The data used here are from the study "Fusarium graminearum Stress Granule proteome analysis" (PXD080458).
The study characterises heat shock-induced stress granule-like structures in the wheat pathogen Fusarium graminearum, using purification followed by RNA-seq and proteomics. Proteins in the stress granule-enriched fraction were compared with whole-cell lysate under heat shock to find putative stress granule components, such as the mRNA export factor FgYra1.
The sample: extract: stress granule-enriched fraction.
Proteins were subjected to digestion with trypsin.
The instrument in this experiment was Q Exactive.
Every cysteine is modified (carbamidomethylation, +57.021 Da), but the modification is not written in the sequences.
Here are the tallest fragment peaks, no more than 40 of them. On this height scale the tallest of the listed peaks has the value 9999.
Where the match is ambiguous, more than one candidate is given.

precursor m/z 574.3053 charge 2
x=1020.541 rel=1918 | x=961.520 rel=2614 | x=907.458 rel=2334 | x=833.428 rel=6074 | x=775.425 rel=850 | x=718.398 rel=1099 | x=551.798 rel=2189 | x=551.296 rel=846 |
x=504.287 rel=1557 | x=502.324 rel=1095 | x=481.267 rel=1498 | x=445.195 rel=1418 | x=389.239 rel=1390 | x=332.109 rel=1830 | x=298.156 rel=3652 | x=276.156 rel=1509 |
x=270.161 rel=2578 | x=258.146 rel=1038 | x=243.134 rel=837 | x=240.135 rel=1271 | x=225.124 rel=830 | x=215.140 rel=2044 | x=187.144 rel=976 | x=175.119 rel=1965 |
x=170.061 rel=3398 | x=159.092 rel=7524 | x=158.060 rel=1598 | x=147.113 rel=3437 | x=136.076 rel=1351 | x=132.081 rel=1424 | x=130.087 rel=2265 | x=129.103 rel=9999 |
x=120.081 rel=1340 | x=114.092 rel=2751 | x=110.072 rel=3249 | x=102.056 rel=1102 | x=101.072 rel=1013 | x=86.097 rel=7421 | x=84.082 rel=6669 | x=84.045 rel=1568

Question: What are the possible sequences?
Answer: {"WKDSEILEK": "99%"}

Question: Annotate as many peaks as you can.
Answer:
* 147.113 = y1
* 276.156 = y2
* 389.239 = y3
* 502.324 = y4
* 718.398 = y6
* 833.428 = y7
* 961.520 = y8
* 481.267 = y8^2+
* 129.103 = y1-H2O
* 130.087 = y1-NH3
* 258.146 = y2-H2O
* 298.156 = b2-NH3
* 215.140 = int. EI-CO
* 225.124 = int. EI-H2O
* 243.134 = int. EI
* 332.109 = int. DSE
* 445.195 = int. DSEI
* 84.045 = imm. E-H2O
* 84.082 = imm. K-NH3
* 86.097 = imm. L/I
* 102.056 = imm. E
* 159.092 = imm. W